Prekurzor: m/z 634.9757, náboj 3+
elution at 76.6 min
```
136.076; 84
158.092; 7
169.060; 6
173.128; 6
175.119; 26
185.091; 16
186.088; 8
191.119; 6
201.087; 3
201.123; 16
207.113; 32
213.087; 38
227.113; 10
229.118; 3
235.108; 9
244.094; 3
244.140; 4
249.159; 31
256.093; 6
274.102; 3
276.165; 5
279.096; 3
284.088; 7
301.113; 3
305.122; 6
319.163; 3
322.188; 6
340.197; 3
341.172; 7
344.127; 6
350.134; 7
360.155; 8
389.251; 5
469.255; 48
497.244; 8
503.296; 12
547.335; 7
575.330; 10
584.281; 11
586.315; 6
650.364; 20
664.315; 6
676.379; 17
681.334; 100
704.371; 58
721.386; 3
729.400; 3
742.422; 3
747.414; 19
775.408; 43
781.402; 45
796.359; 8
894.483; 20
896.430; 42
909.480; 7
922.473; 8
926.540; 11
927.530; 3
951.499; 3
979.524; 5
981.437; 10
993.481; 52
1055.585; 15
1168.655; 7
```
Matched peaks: none made
Interpretation: no peptide assigned

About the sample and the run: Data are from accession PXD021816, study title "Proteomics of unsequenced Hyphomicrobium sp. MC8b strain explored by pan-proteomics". The sample is from Hyphomicrobium sp. MC8b. Experimental condition: strain: MC8b; material: cells; medium: mineral minimal medium; time: exponential phase; genome: PRJEB40967. Digestion was done with trypsin. The data come from Q Exactive HF.